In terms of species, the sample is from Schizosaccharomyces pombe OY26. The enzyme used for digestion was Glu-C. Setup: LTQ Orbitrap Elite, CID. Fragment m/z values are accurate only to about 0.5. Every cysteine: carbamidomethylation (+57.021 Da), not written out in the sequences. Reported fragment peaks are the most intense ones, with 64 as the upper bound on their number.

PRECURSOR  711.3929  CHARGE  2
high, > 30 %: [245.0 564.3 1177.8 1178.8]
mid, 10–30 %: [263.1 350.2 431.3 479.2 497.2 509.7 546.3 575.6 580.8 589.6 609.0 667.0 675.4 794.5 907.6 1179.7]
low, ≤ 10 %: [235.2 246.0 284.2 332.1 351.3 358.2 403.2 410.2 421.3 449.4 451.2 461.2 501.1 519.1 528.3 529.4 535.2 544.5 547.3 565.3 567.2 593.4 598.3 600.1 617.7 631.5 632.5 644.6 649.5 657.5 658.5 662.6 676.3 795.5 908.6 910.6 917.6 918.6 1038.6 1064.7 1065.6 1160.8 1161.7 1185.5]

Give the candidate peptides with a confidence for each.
{"AAQLKKNYFLPE": "99%"}

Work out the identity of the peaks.
245.0 (y(2)), 358.2 (y(3)), 589.6 (b(10)++), 667.0 (y(11)-H2O++), 910.6 (y(7)), 917.6 (b(8)), 1038.6 (y(8)), 1064.7 (b(9)), 1065.6 (b(9) iso1), 1160.8 (b(10)-NH3), 1161.7 (b(10)-NH3 iso1), 1177.8 (b(10)), 1178.8 (b(10) iso1)

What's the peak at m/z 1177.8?
The annotation at m/z 1177.8 is b(10), which stands for the first 10 residues (AAQLKKNYFL), charge 1+.

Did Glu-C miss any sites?
The peptide contains none.

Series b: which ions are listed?
b8, b9 and b10.

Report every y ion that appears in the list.
y2, y3, y7 and y8.